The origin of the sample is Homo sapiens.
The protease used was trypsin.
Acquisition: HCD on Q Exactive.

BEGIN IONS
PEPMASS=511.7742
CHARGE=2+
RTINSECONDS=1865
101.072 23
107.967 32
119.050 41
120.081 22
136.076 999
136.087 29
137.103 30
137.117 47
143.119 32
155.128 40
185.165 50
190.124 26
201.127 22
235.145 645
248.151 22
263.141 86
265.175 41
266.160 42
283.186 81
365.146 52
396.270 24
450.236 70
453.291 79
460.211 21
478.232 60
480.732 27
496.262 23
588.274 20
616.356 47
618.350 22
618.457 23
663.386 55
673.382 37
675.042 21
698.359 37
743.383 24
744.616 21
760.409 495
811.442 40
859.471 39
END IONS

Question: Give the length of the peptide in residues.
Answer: It has 9 residues.

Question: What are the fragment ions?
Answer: 155.13: y1 | 283.19: y2 | 396.27: y3 | 453.29: y4 | 616.36: y5 | 673.38: y6 | 760.41: y7 | 859.47: y8 | 263.14: b2 | 137.12: y1-H2O | 265.18: y2-H2O | 266.16: y2-NH3 | 743.38: y7-NH3 | 235.15: a2 | 365.15: SGYG internal | 101.07: imm Q | 136.08: imm Y

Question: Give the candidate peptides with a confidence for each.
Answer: YVSGYGLQK[Label:13C(6)15N(2)]
Match probability: 99%

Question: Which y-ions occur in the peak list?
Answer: y1, y2, y3, y4, y5, y6, y7 and y8.